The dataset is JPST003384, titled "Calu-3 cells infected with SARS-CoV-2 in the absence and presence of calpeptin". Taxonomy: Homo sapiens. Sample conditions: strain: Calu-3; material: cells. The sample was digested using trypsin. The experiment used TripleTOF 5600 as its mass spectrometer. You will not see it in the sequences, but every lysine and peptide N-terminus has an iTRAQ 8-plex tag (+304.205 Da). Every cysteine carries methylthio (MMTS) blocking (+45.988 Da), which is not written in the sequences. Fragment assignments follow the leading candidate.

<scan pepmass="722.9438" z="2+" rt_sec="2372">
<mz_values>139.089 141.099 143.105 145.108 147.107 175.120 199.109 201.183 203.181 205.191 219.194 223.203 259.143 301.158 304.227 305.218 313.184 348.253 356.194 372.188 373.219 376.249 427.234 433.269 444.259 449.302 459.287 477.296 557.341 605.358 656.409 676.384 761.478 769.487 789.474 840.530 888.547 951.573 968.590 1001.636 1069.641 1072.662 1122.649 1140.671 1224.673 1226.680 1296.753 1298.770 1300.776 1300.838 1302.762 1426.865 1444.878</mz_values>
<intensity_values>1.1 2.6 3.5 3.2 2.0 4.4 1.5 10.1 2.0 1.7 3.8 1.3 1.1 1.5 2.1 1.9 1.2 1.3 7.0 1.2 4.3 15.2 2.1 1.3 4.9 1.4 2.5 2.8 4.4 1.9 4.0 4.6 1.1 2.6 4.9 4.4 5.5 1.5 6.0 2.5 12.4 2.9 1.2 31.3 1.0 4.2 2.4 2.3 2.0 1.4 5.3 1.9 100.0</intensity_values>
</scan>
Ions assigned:
- y1 +R, 175.120
- y3 +PT, 373.219
- y4 +A, 444.259
- y5 +L, 557.341
- y6 +V, 656.409
- y7 +L, 769.487
- y8 +A, 840.530
- y9 +Q, 968.590
- y10 +T, 1069.641
- b1 +A, 376.249
- b2 +T, 477.296
- b3 +Q, 605.358
- b4 +A, 676.384
- b5 +L, 789.474
- b6 +V, 888.547
- b7 +L, 1001.636
- b8 +A, 1072.662
- y2-NH3, 259.143
- y3-NH3, 356.194
- y4-NH3, 427.234
- y9-NH3, 951.573
- b2-H2O, 459.287
- a1, 348.253
- a2, 449.302
- a5, 761.478
- parent, 1444.878
Assignment: ATQALVLAPTR
Reliability: 0.99
PTMs: only the fixed ones
Theoretical neutral mass: 1443.8716 Da
Precursor mass error: +1.0 ppm
Share of listed intensity explained: 68%
Protein match: Eukaryotic initiation factor 4A-I (EIF4A1, P60842)
Location: 100-110
Taxon: Homo sapiens
Order taken from the database: P9-T10